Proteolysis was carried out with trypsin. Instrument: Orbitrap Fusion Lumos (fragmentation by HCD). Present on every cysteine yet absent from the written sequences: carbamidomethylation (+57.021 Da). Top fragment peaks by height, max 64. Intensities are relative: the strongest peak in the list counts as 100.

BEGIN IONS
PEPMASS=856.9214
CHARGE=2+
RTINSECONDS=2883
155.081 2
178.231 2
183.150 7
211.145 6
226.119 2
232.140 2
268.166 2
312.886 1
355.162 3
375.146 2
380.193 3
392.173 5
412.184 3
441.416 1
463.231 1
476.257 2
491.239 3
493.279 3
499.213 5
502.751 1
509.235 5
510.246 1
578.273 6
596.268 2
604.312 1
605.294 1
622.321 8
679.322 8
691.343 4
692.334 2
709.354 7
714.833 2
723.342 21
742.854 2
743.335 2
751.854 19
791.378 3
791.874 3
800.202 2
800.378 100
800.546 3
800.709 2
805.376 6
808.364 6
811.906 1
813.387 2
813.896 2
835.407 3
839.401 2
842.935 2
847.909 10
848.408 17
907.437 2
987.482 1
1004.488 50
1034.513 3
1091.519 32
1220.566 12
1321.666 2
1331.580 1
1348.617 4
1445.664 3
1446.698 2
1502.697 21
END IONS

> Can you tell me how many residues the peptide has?
The peptide has 16 residues.

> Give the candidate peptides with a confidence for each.
LPGPQESPVETSVCGR
Reliability: very high, 99%

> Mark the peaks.
mz,ion
800.378,y(15)(2+)
1004.488,y(9)
1091.519,y(10)
723.342,y(13)(2+)
1502.697,y(14)
751.854,y(14)(2+)
848.408,parent-NH3(2+)
1220.566,y(11)
847.909,parent-H2O(2+)
679.322,y(6)
622.321,b(6)
183.150,a(2)
709.354,b(7)
211.145,b(2)
578.273,y(5)
808.364,y(7)
392.173,y(3)
509.235,internal-PGPQE
691.343,b(7)-H2O
1348.617,y(12)
1445.664,y(13)
380.193,internal-PGPQ
1034.513,b(10)
493.279,b(5)
355.162,internal-PQE
791.874,y(15)-NH3(2+)
791.378,y(15)-H2O(2+)
491.239,y(4)
412.184,internal-GPQE
907.437,y(8)
596.268,internal-PGPQES
743.335,y(14)-NH3(2+)
226.119,internal-PQ
1321.666,b(13)
375.146,y(3)-NH3
232.140,y(2)
742.854,y(14)-H2O(2+)
692.334,b(7)-NH3
476.257,b(5)-NH3
155.081,internal-PG
268.166,b(3)
714.833,y(13)-NH3(2+)
1331.580,y(12)-NH3
605.294,b(6)-NH3
604.312,b(6)-H2O
502.751,y(9)(2+)

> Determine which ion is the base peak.
The peak at m/z 800.378 is y(15)(2+): the last 15 residues (PGPQESPVETSVCGR), charge 2+.

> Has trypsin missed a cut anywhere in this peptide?
No site was missed.

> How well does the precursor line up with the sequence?
Theory gives m/z 856.9172; the error is then +4.9 ppm.

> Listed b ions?
b2, b3, b5, b6, b7, b10 and b13.